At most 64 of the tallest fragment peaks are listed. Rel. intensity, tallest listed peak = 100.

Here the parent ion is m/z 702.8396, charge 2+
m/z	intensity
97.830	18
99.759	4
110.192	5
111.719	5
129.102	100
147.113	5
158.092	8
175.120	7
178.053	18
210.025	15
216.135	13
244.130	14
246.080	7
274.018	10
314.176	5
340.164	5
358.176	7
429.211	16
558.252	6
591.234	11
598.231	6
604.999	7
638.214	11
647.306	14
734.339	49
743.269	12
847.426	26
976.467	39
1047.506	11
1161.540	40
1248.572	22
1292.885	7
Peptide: [+57.0215]-VSNAEISSEQQR
Assignment confidence: 0.80
Runners-up: anything else - 0.20
Peak assignments: 175.120 [y1], 647.306 [y5], 734.339 [y6], 847.426 [y7], 976.467 [y8], 1047.506 [y9], 1161.540 [y10], 1248.572 [y11], 244.130 [b2], 358.176 [b3], 429.211 [b4], 558.252 [b5], 158.092 [y1-NH3], 340.164 [b3-H2O], 129.102 [a1], 216.135 [a2]

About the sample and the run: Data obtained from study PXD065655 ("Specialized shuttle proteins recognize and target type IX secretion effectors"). Source species: Flavobacterium johnsoniae. The enzyme used for digestion was trypsin. Mass spectrometer used: Q Exactive Plus. Peaks come from MaxQuant's processed lists, in which most multiply charged fragments are given as 1+.